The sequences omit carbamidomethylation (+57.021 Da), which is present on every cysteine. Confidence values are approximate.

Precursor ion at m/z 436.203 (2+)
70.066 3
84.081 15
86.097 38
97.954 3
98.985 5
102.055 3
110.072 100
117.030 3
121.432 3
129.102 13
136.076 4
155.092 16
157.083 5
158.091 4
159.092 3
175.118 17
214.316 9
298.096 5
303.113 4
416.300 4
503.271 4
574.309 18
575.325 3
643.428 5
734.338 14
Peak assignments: 175.118: y1 | 503.271: y4 | 574.309: y5 | 734.338: y6 | 298.096: b2 | 158.091: y1-NH3 | 303.113: int(CAA) | 110.072: imm H | 159.092: imm W
Leading candidate: HCAAWAR
Posterior probability: 98%
Could also be: none found
Calculated mass: 870.3919 Da
Backbone bonds with an ion: 4 of 6
Neutral mass: 870.391 Da
Residues the ladder does not order: A4-A6

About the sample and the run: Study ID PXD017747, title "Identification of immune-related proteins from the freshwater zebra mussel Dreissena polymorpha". Species: Dreissena polymorpha. Peptides were generated by digestion with trypsin. Instrument | Q Exactive HF.